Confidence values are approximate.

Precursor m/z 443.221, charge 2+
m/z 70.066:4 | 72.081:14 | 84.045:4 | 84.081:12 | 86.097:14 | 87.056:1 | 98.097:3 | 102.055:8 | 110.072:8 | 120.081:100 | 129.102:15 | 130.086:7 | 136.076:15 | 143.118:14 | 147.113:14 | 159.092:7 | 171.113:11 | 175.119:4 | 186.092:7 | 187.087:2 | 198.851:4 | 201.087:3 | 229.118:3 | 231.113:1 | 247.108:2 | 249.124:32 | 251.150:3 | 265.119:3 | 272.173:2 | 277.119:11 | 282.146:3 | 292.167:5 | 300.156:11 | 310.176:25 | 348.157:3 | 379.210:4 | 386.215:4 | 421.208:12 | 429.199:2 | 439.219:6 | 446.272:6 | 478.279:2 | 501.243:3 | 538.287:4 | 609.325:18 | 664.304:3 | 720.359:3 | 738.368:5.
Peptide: FEAVEYK (99%)
Modified residues: none
Elemental formula: C42H60N8O13
Calculated monoisotopic mass: 884.4280 Da
Intensity explained: 80%
Bonds covered: 6 of 6
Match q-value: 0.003
Fragment assignments:
- y1, 147.113
- y2, 310.176
- y3, 439.219
- y4, 538.287
- y5, 609.325
- y6, 738.368
- b2, 277.119
- b3, 348.157
- y1-H2O, 129.102
- y1-NH3, 130.086
- y2-H2O, 292.167
- y3-H2O, 421.208
- y6-H2O, 720.359
- a2, 249.124
- internal AV-CO, 143.118
- internal AV, 171.113
- internal EA, 201.087
- internal VE, 229.118
- internal EAV-H2O, 282.146
- internal EAV, 300.156
- internal EAVE, 429.199
- imm(V), 72.081
- imm(E-H2O), 84.045
- imm(K-NH3), 84.081
- imm(E), 102.055
- imm(F), 120.081
- imm(Y), 136.076

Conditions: The sample comes from Rattus norvegicus. Digestion protease: trypsin.